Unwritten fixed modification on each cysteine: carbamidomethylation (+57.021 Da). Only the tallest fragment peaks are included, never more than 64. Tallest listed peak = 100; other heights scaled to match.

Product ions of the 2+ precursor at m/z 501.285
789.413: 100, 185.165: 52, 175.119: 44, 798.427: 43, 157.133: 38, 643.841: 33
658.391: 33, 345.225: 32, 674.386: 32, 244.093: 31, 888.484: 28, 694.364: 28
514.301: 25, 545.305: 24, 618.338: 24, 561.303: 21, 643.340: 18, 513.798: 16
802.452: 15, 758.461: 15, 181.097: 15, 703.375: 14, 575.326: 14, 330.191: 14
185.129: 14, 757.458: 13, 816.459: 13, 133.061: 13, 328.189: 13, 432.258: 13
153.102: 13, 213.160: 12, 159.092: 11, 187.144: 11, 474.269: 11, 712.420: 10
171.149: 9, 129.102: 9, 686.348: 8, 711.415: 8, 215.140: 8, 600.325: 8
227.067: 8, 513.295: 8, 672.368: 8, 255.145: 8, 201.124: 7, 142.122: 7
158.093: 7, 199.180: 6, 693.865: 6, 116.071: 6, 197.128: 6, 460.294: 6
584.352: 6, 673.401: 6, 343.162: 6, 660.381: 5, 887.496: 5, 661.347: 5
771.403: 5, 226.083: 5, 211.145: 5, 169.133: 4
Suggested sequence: IVDLTDAVR (prob. 0.99)
Calculated mass: 1000.5553 Da
Matched intensity: 33%
Bonds covered: 6 of 8
Protein: UPF0047 protein Rv2556c (Rv2556c, P9WFP9)
Residues: 15-23
Organism: Mycobacterium tuberculosis
Observed mass: 1000.555 Da
Explained peaks:
ion	m/z
y1-NH3	158.09
y1	175.12
a2	185.17
b2	213.16
b3	328.19
y3	345.23
y5	561.30
y6	674.39
y7-H2O	771.40
y7	789.41
y8	888.48
Likely also present: DQVLAALDR (2+, m/z 500.77): b2 244.09, b3 343.16, y4 474.27, y5 545.31, y6 658.39, y7 757.46

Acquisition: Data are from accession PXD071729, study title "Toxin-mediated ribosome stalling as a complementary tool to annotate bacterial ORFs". Taxonomy: Mycobacterium tuberculosis H37Rv. The digesting enzyme was trypsin. What were the spectra measured on? Orbitrap Eclipse.